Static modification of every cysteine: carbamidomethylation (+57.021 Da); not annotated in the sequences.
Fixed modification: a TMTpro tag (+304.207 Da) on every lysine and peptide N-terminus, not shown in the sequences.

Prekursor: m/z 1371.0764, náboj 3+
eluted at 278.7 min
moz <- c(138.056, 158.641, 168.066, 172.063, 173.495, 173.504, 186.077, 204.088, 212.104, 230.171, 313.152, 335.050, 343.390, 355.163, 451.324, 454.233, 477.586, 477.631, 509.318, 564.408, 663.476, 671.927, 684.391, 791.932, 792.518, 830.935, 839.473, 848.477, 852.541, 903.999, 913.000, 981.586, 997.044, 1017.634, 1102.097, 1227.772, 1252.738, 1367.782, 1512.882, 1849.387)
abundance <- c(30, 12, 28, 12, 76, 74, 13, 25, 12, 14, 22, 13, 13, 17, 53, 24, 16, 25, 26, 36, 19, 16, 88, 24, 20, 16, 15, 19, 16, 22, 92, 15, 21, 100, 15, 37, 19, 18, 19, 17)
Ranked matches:
  KDEGLTN(deam)GGTLEPAMPNTYGVEPLPQEVLK (98%)
Explained intensity: 65%
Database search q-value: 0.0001
Precursor neutral mass: 4110.207 Da
Order not fixed by the main ion series: K1-D2, G4-T6, G8-T10, P13-A14, M15-Y19, G20-E22, P23-L24, P25-Q26
Fragment ions: 212.104 internal-PN | 313.152 internal-PNT | 355.163 internal-PQE | 451.324 y1 | 454.233 internal-PQEV | 509.318 y6^2+ | 564.408 y2 | 663.476 y3 | 684.391 b7^2+ | 791.932 b10^2+ | 792.518 y4 | 839.473 b11-H2O^2+ | 848.477 b11^2+ | 852.541 b2 | 903.999 b12-H2O^2+ | 913.000 b12^2+ | 981.586 b3 | 997.044 b14^2+ | 1017.634 y6 | 1102.097 b16-H2O^2+ | 1227.772 y8 | 1252.738 b6 | 1367.782 b7 | 1512.882 y11

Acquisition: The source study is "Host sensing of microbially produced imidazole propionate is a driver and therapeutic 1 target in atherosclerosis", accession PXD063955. Biological source: Mus musculus. Proteolysis was carried out with trypsin. These are HCD spectra acquired on Orbitrap Fusion.